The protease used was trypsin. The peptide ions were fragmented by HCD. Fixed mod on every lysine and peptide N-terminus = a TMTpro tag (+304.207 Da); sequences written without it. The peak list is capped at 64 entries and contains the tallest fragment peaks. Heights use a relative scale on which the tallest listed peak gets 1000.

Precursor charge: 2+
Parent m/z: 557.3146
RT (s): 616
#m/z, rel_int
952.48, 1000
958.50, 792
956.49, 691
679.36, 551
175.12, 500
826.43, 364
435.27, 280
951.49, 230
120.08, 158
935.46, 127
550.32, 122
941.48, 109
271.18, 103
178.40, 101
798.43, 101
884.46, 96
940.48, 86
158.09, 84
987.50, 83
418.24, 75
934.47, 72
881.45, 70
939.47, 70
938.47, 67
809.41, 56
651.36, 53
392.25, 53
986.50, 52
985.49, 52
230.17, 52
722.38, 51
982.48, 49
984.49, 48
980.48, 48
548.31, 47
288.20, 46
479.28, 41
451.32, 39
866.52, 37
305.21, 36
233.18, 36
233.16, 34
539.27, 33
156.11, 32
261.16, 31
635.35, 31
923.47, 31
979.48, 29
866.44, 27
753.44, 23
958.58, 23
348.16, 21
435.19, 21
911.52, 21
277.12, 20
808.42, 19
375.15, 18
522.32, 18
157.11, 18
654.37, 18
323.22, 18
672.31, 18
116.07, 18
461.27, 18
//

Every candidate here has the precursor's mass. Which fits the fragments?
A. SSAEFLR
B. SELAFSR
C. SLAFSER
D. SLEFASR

A, that is, SSAEFLR. Counting the matched b and y ions gives 10 for A, 3 for B, 3 for C and 3 for D.

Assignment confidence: 0.99
Peak labels: 120.08 -> immonium F; 157.11 -> y1-H2O; 158.09 -> y1-NH3; 175.12 -> y1; 271.18 -> y2-NH3; 288.20 -> y2; 305.21 -> cleaved tag; 348.16 -> int. AEF; 392.25 -> b1; 418.24 -> y3-NH3; 435.19 -> int. SAEF; 435.27 -> y3; 461.27 -> b2-H2O; 479.28 -> b2; 522.32 -> a3; 548.31 -> prec-H2O 2+; 550.32 -> b3; 635.35 -> y5; 651.36 -> a4; 679.36 -> b4; 722.38 -> y6; 798.43 -> a5; 808.42 -> b5-H2O; 826.43 -> b5